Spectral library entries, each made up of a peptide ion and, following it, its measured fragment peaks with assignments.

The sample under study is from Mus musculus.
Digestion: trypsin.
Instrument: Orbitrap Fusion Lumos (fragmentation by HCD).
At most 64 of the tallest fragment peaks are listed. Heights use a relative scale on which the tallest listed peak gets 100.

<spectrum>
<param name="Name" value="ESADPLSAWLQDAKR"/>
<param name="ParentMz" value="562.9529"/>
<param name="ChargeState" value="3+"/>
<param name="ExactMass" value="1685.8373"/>
<mz>102.055 110.072 111.045 120.081 121.474 122.287 126.055 129.066 129.102 130.086 136.076 139.789 141.066 159.076 159.092 171.076 173.128 175.119 183.149 187.144 189.087 196.062 199.071 211.145 215.138 224.103 226.282 240.098 297.118 309.173 339.131 368.193 459.255 489.277 537.789 595.297 617.334 618.912 642.859 708.378 730.419 760.422 764.740 864.466 865.481 867.448 907.485 916.484 1070.414 1074.562 1739.406</mz>
<intensity>48 21 11 71 11 10 15 26 63 20 27 12 17 22 68 23 14 100 88 45 28 14 25 38 21 21 11 25 21 15 17 24 17 19 54 23 61 15 98 70 54 15 22 30 17 14 16 36 19 70 18</intensity>
<ann>"a1" "" "" "" "" "" "" "" "" "" "" "" "internal-SA-H2O" "internal-SA" "W immonium" "" "" "y1" "internal-PL-CO" "" "a2" "" "b2-H2O" "internal-PL" "" "" "" "" "" "y5^2" "" "" "" "y4" "y9^2" "" "y5" "" "y11^2" "" "y6" "" "" "" "" "" "" "y7" "" "y9" ""</ann>
</spectrum>
Certainty: 0.99

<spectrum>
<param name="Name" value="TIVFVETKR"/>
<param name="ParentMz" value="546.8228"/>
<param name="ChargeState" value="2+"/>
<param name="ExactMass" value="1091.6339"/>
<mz>100.481 101.071 110.071 115.884 120.081 129.066 129.102 130.086 130.331 133.043 136.076 147.113 169.098 173.092 173.128 175.119 183.114 185.164 187.144 196.017 196.063 197.128 199.180 213.161 215.139 216.097 217.134 218.148 219.149 244.094 244.165 247.144 253.129 288.202 296.794 314.206 390.222 434.213 439.757 533.305 594.255 623.296 632.372 651.348 748.358 750.411 764.399 779.441 805.377 867.416 878.510</mz>
<intensity>2 5 11 2 17 2 14 4 2 3 10 10 3 3 3 21 4 8 100 2 3 3 3 4 56 9 4 3 11 3 4 6 4 6 2 6 4 18 19 13 3 11 19 5 4 3 6 44 22 15 53</intensity>
<ann>"" "" "" "" "F immonium" "" "" "" "" "" "" "" "" "" "" "y1" "" "internal-IV-CO" "a2" "" "" "b2-H2O" "" "internal-IV" "b2" "" "" "" "internal-VF-CO" "" "" "internal-VF" "" "" "" "b3" "y6^2" "" "y7^2" "y4" "" "" "y5" "" "" "" "" "y6" "" "" "y7"</ann>
</spectrum>
Certainty: 0.99